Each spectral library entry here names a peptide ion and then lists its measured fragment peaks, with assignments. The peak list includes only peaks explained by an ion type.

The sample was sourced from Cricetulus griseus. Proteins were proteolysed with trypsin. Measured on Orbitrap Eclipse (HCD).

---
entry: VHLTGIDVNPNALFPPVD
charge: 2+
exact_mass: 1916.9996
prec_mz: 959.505
x: [167.119,169.134,195.113,197.128,212.104,217.135,245.129,283.142,294.181,330.166,350.220,427.218,508.288,574.286,607.806,616.326,621.370,736.401,835.465,949.507,1203.646,1231.636,1327.704,1344.724,1463.805,1473.796,1474.766,1491.793]
int: [1,3,3,3,2,1,2,1,8,11,2,100,2,4,1,6,3,4,8,14,2,5,2,14,6,2,5,39]
annotation: ["int PP-CO","int PV-CO","int PP","int PV","int NP","int FP-CO","int FP","int PNA","int PPV","y3","b3","y4","b5","y5","b12-NH3^2","b12^2","b6","b7","b8","b9","a12","b12","b13-NH3","b13","a14","b14-H2O","b14-NH3","b14"]
Conf.: near certain

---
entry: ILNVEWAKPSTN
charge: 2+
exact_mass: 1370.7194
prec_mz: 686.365
x: [159.092,186.123,199.180,200.140,201.124,214.117,227.175,228.134,229.119,234.108,316.127,327.203,341.218,343.160,386.218,387.168,412.292,418.192,440.285,456.247,546.286,617.323,803.401,826.442,914.429,932.445,1031.520,1145.553]
int: [9,45,98,13,9,27,67,27,10,14,9,12,100,33,13,10,22,83,12,15,55,52,85,9,20,91,32,46]
annotation: ["imm. W","int NV-CO","a2","int AK","int VE-CO","int NV","b2","int LN","int VE","y2","int EW","int LNV","b3","int NVE","int WAK","int EWA","a4","y4","b4","int LNVE","y5","y6","y7","b7","y8-H2O","y8","y9","y10"]
Conf.: near certain

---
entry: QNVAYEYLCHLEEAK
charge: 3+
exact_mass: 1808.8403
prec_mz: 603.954
x: [200.140,201.123,207.113,215.138,218.151,225.098,226.083,235.108,243.108,243.134,265.118,293.113,325.150,396.189,476.231,553.271,589.324,597.950,598.285,608.780,617.793,687.302,699.320,723.334,726.376,734.844,735.340,787.860,829.388,850.375,942.473,1105.533,1234.575,1235.574]
int: [44,30,56,46,95,51,49,45,41,36,50,51,83,31,29,49,31,63,87,21,46,34,85,30,46,47,49,32,100,37,69,56,22,26]
annotation: ["y2-H2O","y2-NH3","int AY-CO","int LE-CO","y2","b2-H2O","b2-NH3","int AY","b2","int LE","int YE-CO","int YE","b3-NH3","b4-NH3","y4","y9^2","y5","parent-H2O^3","parent-NH3^3","y10-H2O^2","y10^2","b6-H2O","y11^2","b12-H2O^2","y6","y12^2","y12^2+i","b13-H2O^2","y7","b7-H2O","y8","y9","y10","y10+i"]
Conf.: near certain

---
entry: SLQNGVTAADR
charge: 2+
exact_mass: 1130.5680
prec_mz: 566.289
x: [173.128,175.118,201.123,242.150,243.108,290.147,329.183,361.182,432.218,457.227,466.236,483.219,500.250,533.266,557.779,632.338,689.352,786.372,803.399,914.429,931.460]
int: [100,28,29,6,17,7,11,13,19,46,5,9,4,85,5,16,53,8,98,26,40]
annotation: ["a2","y1","b2","int LQ","int QN","y2","b3","y3","y4","y9-H2O^2","y9^2","b5-NH3","b5","y5","parent-NH3^2","y6","y7","y8-NH3","y8","y9-NH3","y9"]
Conf.: near certain